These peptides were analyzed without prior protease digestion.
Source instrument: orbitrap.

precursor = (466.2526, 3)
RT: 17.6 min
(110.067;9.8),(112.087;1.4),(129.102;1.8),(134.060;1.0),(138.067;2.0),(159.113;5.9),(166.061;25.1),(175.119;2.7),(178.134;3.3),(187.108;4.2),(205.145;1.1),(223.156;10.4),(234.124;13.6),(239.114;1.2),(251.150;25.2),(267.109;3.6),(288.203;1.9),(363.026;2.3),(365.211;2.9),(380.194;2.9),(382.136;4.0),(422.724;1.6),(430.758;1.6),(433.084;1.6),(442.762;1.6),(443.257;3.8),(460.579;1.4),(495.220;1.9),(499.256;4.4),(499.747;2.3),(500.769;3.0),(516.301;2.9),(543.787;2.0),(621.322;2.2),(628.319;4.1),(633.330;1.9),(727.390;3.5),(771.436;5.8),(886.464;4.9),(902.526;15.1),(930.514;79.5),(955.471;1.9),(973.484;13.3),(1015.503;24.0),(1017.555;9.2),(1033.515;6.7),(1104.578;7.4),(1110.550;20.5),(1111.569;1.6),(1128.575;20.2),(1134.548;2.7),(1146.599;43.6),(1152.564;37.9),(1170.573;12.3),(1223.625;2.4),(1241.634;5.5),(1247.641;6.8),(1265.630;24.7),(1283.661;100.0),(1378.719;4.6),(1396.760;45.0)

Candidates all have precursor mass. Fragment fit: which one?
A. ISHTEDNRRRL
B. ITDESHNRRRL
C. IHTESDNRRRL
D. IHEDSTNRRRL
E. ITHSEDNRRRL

D
b and y ions that find a matching peak: 4 for A, 4 for B, 6 for C, 9 for D and 4 for E.

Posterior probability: 0.99
Fragment matches:
ion	m/z
imm(R-NH3)	112.09
a2	223.16
int HE-CO	239.11
b2	251.15
int HE	267.11
y2	288.20
b3	380.19
int HED	382.14
y7-H2O++	442.76
y7-NH3++	443.26
precursor-NH3+++	460.58
b4	495.22
y8-NH3++	500.77
b10++	633.33
y7	902.53
y8	1017.56
y9	1146.60
b10-H2O	1247.64
y10	1283.66